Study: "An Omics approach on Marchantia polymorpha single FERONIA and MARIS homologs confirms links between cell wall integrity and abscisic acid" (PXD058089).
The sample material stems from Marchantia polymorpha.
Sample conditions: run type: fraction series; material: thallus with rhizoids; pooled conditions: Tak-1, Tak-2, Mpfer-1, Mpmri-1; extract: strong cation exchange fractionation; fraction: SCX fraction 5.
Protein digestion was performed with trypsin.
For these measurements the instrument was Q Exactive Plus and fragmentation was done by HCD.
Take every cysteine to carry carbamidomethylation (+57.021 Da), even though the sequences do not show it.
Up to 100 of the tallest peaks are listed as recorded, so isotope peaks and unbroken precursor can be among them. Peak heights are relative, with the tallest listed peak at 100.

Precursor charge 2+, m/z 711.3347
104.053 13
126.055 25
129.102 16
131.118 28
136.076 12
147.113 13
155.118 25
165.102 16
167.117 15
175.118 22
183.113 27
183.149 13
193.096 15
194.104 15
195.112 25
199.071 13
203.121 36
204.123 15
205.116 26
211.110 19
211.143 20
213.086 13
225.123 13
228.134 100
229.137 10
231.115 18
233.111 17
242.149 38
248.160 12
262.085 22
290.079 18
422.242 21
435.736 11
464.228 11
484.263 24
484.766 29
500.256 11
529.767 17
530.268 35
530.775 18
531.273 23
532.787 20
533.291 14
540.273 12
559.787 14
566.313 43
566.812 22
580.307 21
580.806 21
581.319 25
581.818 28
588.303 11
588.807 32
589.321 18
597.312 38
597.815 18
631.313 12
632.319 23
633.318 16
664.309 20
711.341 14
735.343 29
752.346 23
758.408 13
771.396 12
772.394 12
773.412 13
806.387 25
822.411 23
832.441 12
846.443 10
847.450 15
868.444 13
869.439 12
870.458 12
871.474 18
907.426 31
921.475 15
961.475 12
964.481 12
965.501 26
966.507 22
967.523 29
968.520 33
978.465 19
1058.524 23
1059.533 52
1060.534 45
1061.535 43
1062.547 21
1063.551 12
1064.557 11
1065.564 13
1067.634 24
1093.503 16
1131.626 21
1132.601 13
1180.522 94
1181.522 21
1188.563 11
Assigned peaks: 1180.522 [y12]; 242.149 [b2]; 907.426 [y9]; 735.343 [y7]; 806.387 [y8]; 175.118 [y1]; 1181.522 [y12 isotope]; 664.309 [y6]; 978.465 [y10]; 1093.503 [y11]; 711.341 [p^2]; 225.123 [b2-17]; 104.053 [M immonium]; 464.228 [y4]
Likeliest peptide: LQSDATAAAEAMSR
Posterior probability: 0.90
Modifications: none
Molecular formula: C56H96N18O23S
Calculated mass: 1420.6616 Da
Intensity explained: 17%
Source protein: Kinesin-like protein (AXG93_4697s1400, A0A176VQ26)
Protein positions: 273-286
Protein's organism: Marchantia polymorpha
Residues the ladder does not order: L1-Q2, A9-E10, A11-S13